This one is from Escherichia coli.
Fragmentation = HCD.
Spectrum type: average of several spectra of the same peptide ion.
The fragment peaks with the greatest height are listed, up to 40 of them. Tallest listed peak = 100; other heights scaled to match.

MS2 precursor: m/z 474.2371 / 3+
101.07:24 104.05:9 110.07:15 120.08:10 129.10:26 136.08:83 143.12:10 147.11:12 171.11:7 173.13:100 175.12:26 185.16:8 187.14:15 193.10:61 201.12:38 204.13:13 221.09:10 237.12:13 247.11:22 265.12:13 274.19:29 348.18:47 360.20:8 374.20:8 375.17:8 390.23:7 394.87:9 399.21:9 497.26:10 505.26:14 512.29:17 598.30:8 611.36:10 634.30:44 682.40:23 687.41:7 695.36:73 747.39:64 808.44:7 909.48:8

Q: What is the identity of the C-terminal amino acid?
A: R, arginine.

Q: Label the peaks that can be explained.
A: 136.08 = imm. Y, 695.36 = y6, 193.10 = a2, 348.18 = y6²⁺, 175.12 = y1, 101.07 = imm. Q, 110.07 = imm. H, 497.26 = y4, 221.09 = b2, 909.48 = y8, 360.20 = y3, 598.30 = y5, 808.44 = y7

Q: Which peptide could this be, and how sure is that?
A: GYQYTIPTHQGR, very high

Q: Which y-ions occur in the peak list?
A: y1, y3, y4, y5, y6, y7 and y8.

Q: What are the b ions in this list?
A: b2.